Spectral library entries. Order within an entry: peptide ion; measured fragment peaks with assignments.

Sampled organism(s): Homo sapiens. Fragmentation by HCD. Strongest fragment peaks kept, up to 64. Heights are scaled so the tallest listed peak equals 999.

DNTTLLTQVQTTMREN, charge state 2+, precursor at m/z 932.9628
- 108.592, Intensität 82
- 120.631, Intensität 99
- 129.103, Intensität 115
- 136.076, Intensität 197
- 173.093, Intensität 206
- 212.104, Intensität 363 <TQ-H2O internal>
- 215.140, Intensität 143 <TL internal>
- 230.078, Intensität 130 <b2>
- 230.114, Intensität 122 <TQ internal>
- 244.094, Intensität 102 <y2-H2O>
- 295.105, Intensität 112
- 299.135, Intensität 113
- 365.183, Intensität 136
- 396.153, Intensität 606
- 414.162, Intensität 739 <b4-H2O>
- 415.761, Intensität 222
- 418.204, Intensität 166 <y3>
- 483.258, Intensität 211
- 509.237, Intensität 227
- 510.226, Intensität 135
- 527.249, Intensität 750 <b5-H2O>
- 528.240, Intensität 126 <b5-NH3>
- 545.257, Intensität 131 <b5>
- 549.248, Intensität 228 <y4>
- 596.339, Intensität 133
- 623.306, Intensität 142
- 641.317, Intensität 169 <b6-NH3>
- 650.292, Intensität 153 <y5>
- 658.341, Intensität 135 <b6>
- 751.338, Intensität 537 <y6>
- 830.517, Intensität 999
- 862.365, Intensität 146 <y7-NH3>
- 879.410, Intensität 729 <y7>
- 978.466, Intensität 538 <y8>
- 1089.498, Intensität 123 <y9-NH3>
- 1106.518, Intensität 612 <y9>
- 1107.537, Intensität 160
- 1190.545, Intensität 170 <y10-NH3>
- 1207.574, Intensität 825 <y10>
- 1303.622, Intensität 198 <y11-NH3>
- 1320.643, Intensität 631 <y11>
- 1416.703, Intensität 138 <y12-NH3>
- 1433.720, Intensität 140 <y12>
- 1434.804, Intensität 113
- 1459.453, Intensität 113
Confidence: secure

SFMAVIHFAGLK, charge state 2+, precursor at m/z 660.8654
- 110.073, Intensität 111 <imm H>
- 120.082, Intensität 212 <imm F>
- 129.104, Intensität 205 <y1-H2O>
- 130.088, Intensität 123 <y1-NH3>
- 136.077, Intensität 69
- 147.114, Intensität 178 <y1>
- 159.114, Intensität 502
- 175.120, Intensität 174
- 185.167, Intensität 84
- 187.109, Intensität 210
- 201.125, Intensität 92
- 203.087, Intensität 112 <MA internal>
- 207.115, Intensität 901 <a2>
- 229.120, Intensität 86
- 231.116, Intensität 64
- 235.110, Intensität 648 <b2>
- 249.125, Intensität 71
- 259.094, Intensität 61
- 277.120, Intensität 96
- 284.012, Intensität 77
- 286.154, Intensität 60
- 302.156, Intensität 71 <MAV internal>
- 303.180, Intensität 92
- 315.044, Intensität 185
- 316.152, Intensität 117
- 317.222, Intensität 76 <y3>
- 321.130, Intensität 106
- 336.697, Intensität 77 <y6(2+)>
- 366.151, Intensität 348 <b3>
- 388.153, Intensität 72
- 388.259, Intensität 138 <y4>
- 393.238, Intensität 60 <y7(2+)>
- 406.165, Intensität 105
- 416.266, Intensität 148
- 419.179, Intensität 63 <b4-H2O>
- 437.189, Intensität 247 <b4>
- 442.775, Intensität 70 <y8(2+)>
- 471.992, Intensität 68
- 478.295, Intensität 115 <y9(2+)>
- 487.303, Intensität 86
- 496.993, Intensität 68
- 526.283, Intensität 133
- 535.329, Intensität 358 <y5>
- 536.257, Intensität 76 <b5>
- 543.815, Intensität 175 <y10(2+)>
- 544.324, Intensität 610
- 568.328, Intensität 80
- 593.335, Intensität 62
- 618.362, Intensität 105
- 639.364, Intensität 115
- 655.361, Intensität 153 <y6-NH3>
- 672.387, Intensität 999 <y6>
- 703.296, Intensität 59
- 721.304, Intensität 63
- 770.398, Intensität 111
- 781.468, Intensität 79
- 785.474, Intensität 540 <y7>
- 787.411, Intensität 642
- 884.544, Intensität 434 <y8>
- 900.499, Intensität 317
- 955.581, Intensität 475 <y9>
- 967.381, Intensität 63
- 1086.622, Intensität 344 <y10>
- 1109.577, Intensität 65
Confidence: secure

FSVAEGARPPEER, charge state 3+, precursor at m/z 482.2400
- 110.071, Intensität 68
- 115.087, Intensität 25
- 118.637, Intensität 16
- 120.081, Intensität 819 <imm F>
- 120.088, Intensität 45
- 120.225, Intensität 15
- 129.055, Intensität 26
- 129.102, Intensität 126
- 130.236, Intensität 15
- 131.891, Intensität 20
- 136.075, Intensität 60
- 143.118, Intensität 111 <VA-CO internal>
- 159.112, Intensität 60
- 162.091, Intensität 107
- 171.112, Intensität 126 <VA internal>
- 173.128, Intensität 23
- 175.118, Intensität 283 <y1>
- 183.150, Intensität 21
- 185.164, Intensität 50
- 187.143, Intensität 32
- 193.095, Intensität 22
- 207.112, Intensität 314 <a2>
- 209.617, Intensität 42
- 217.097, Intensität 101 <b2-H2O>
- 229.116, Intensität 24
- 234.145, Intensität 38
- 235.107, Intensität 188 <b2>
- 244.165, Intensität 33
- 272.169, Intensität 26
- 284.010, Intensität 95
- 304.160, Intensität 356 <y2>
- 316.164, Intensität 155 <b3-H2O>
- 327.031, Intensität 26
- 351.896, Intensität 27
- 396.165, Intensität 41
- 418.228, Intensität 260
- 450.277, Intensität 49
- 456.237, Intensität 288 <y8(2+)>
- 472.726, Intensität 34
- 485.248, Intensität 33
- 511.757, Intensität 41 <y9-H2O(2+)>
- 520.760, Intensität 293 <y9(2+)>
- 556.276, Intensität 999 <y10(2+)>
- 587.300, Intensität 42
- 587.813, Intensität 39
- 596.815, Intensität 44
- 605.811, Intensität 997 <y11(2+)>
- 608.321, Intensität 37
- 623.290, Intensität 53
- 627.313, Intensität 219 <y5>
- 627.826, Intensität 35
- 636.832, Intensität 115
- 640.323, Intensität 55 <y12-H2O(2+)>
- 640.815, Intensität 39 <y12-NH3(2+)>
- 649.328, Intensität 890 <y12(2+)>
- 654.324, Intensität 64
- 737.355, Intensität 48
- 808.389, Intensität 42
- 836.267, Intensität 32
- 904.280, Intensität 34
- 907.464, Intensität 44
- 994.489, Intensität 58
- 1231.539, Intensität 37
- 1435.188, Intensität 42
Confidence: probable

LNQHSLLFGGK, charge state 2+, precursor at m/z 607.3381
- 110.072, Intensität 262 <imm H>
- 120.081, Intensität 173 <imm F>
- 129.102, Intensität 338 <y1-H2O>
- 130.086, Intensität 157 <y1-NH3>
- 147.113, Intensität 230 <y1>
- 183.113, Intensität 159
- 186.124, Intensität 107 <y2-H2O>
- 200.139, Intensität 66 <a2>
- 204.134, Intensität 291 <y2>
- 211.108, Intensität 109 <b2-NH3>
- 221.103, Intensität 76
- 225.097, Intensität 72 <HS internal>
- 226.082, Intensität 77
- 228.134, Intensität 333 <b2>
- 243.109, Intensität 150 <NQ internal>
- 245.160, Intensität 78
- 249.098, Intensität 118
- 261.156, Intensität 735 <y3>
- 338.182, Intensität 92 <b3-H2O>
- 339.168, Intensität 75 <b3-NH3>
- 356.193, Intensität 180 <b3>
- 408.224, Intensität 683 <y4>
- 420.736, Intensität 96 <y8-H2O(2+)>
- 429.745, Intensität 243 <y8(2+)>
- 431.202, Intensität 64
- 448.231, Intensität 100
- 449.216, Intensität 62
- 451.267, Intensität 100 <HSLL internal>
- 465.256, Intensität 150 <a4>
- 476.259, Intensität 123
- 484.770, Intensität 322 <y9-H2O(2+)>
- 485.264, Intensität 359 <y9-NH3(2+)>
- 493.250, Intensität 110 <b4>
- 498.765, Intensität 97
- 521.308, Intensität 326 <y5>
- 533.279, Intensität 123
- 533.773, Intensität 180
- 542.285, Intensität 193 <y10-NH3(2+)>
- 550.795, Intensität 383 <y10(2+)>
- 551.320, Intensität 213
- 552.342, Intensität 84
- 556.280, Intensität 296
- 562.282, Intensität 93
- 580.281, Intensität 177 <b5>
- 581.298, Intensität 76
- 589.820, Intensität 67
- 590.319, Intensität 87
- 598.333, Intensität 161 <precursor-H2O(2+)>
- 598.828, Intensität 288 <precursor-NH3(2+)>
- 634.393, Intensität 268 <y6>
- 658.332, Intensität 70
- 675.357, Intensität 135 <b6-H2O>
- 676.345, Intensität 117 <b6-NH3>
- 693.366, Intensität 223 <b6>
- 721.424, Intensität 999 <y7>
- 782.381, Intensität 94
- 789.426, Intensität 78 <b7-NH3>
- 806.451, Intensität 160 <b7>
- 840.461, Intensität 116
- 858.482, Intensität 835 <y8>
- 953.515, Intensität 65 <b8>
- 968.532, Intensität 68 <y9-H2O>
- 969.513, Intensität 171 <y9-NH3>
- 986.541, Intensität 120 <y9>
Confidence: secure

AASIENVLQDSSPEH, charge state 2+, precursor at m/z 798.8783
- 110.071, Intensität 46 <imm H>
- 115.087, Intensität 23 <a2>
- 120.080, Intensität 47
- 129.102, Intensität 40
- 143.081, Intensität 106 <b2>
- 156.077, Intensität 264 <y1>
- 173.128, Intensität 150 <SI-CO internal>
- 185.092, Intensität 42 <SP internal>
- 201.123, Intensität 86 <SI internal>
- 212.103, Intensität 160 <b3-H2O>
- 230.113, Intensität 248 <b3>
- 243.134, Intensität 25 <IE internal>
- 244.092, Intensität 58 <EN internal>
- 249.122, Intensität 47
- 254.149, Intensität 40
- 277.117, Intensität 66
- 297.191, Intensität 154
- 315.203, Intensität 71 <a4>
- 325.151, Intensität 34 <ENV-H2O internal>
- 325.186, Intensität 193 <b4-H2O>
- 330.165, Intensität 47 <SIE internal>
- 341.145, Intensität 56
- 343.160, Intensität 55 <ENV internal>
- 343.197, Intensität 62 <b4>
- 357.176, Intensität 61 <IEN internal>
- 382.172, Intensität 535 <y3>
- 383.180, Intensität 77
- 401.202, Intensität 24 <ASIE internal>
- 454.227, Intensität 66 <b5-H2O>
- 456.243, Intensität 45 <IENV internal>
- 469.203, Intensität 204 <y4>
- 472.239, Intensität 65 <b5>
- 525.262, Intensität 59
- 543.278, Intensität 113
- 551.247, Intensität 55
- 556.236, Intensität 222 <y5>
- 569.256, Intensität 128 <b6-NH3>
- 571.322, Intensität 40
- 586.279, Intensität 60 <b6>
- 596.306, Intensität 43
- 639.342, Intensität 34
- 640.325, Intensität 54
- 650.311, Intensität 54
- 653.250, Intensität 46 <y6-H2O>
- 667.339, Intensität 78 <b7-H2O>
- 668.323, Intensität 164 <b7-NH3>
- 671.261, Intensität 367 <y6>
- 685.351, Intensität 202 <b7>
- 757.331, Intensität 33
- 781.299, Intensität 90
- 782.293, Intensität 290 <y7-NH3>
- 785.413, Intensität 89
- 877.369, Intensität 52
- 884.480, Intensität 44
- 894.391, Intensität 61 <y8-H2O>
- 912.404, Intensität 999 <y8>
- 1011.473, Intensität 235 <y9>
- 1060.998, Intensität 48
- 1108.495, Intensität 44 <y10-NH3>
- 1125.513, Intensität 398 <y10>
- 1236.547, Intensität 135 <y11-H2O>
- 1237.531, Intensität 97 <y11-NH3>
- 1254.560, Intensität 366 <y11>
- 1454.670, Intensität 48 <y13>
Confidence: secure